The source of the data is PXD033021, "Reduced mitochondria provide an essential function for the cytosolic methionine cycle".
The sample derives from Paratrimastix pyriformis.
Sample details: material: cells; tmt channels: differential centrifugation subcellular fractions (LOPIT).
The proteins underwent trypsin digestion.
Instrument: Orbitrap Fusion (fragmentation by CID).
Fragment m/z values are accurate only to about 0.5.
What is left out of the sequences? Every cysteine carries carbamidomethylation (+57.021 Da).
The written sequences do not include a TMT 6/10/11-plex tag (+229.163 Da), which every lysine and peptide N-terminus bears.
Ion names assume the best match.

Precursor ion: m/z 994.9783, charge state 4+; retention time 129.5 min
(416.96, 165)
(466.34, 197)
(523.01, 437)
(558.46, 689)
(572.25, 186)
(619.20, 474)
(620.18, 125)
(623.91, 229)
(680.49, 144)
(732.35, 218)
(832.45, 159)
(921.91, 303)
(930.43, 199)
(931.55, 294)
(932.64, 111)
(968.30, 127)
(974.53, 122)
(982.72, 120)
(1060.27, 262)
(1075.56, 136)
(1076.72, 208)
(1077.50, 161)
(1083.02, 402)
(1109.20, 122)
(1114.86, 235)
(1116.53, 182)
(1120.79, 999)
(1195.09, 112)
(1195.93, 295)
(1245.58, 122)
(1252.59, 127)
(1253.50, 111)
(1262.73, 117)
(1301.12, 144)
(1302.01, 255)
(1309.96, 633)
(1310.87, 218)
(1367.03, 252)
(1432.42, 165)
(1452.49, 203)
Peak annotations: 619.20 y6 | 732.35 y7 +L | 974.53 y9 +NQ | 1075.56 y10 +T | 1245.58 y12 +GL | 1309.96 y24(2+) | 572.25 b3 +NNN | 832.45 b5 +PY | 931.55 b6 +V | 466.34 b6(2+) | 523.01 b7(2+) +L | 558.46 b8(2+) +A | 1367.03 b22(2+) | 1060.27 b17-H2O(2+) | 1195.09 y22(2+) or b19(2+) | 1252.59 y23(2+) or b20(2+) | 620.18 y6 M+1 | 932.64 b6 M+1
Matches:
#1 NNNPYVLAMLNDGTINYDHNNDGLTNQLGGCVAR	0.90
Modified residues: only the fixed ones
Chemical formula: C164[13C]4H263N50[15N]O57S2
Calculated monoisotopic mass: 3975.8795 Da
Error: +1.2 ppm
Explained intensity: 48%
Protein's organism: Paratrimastix pyriformis
Order not fixed by the main ion series: N1-N3, P4-Y5, M9-L10, N11-D22, G23-L24, N26-Q27, G29-R34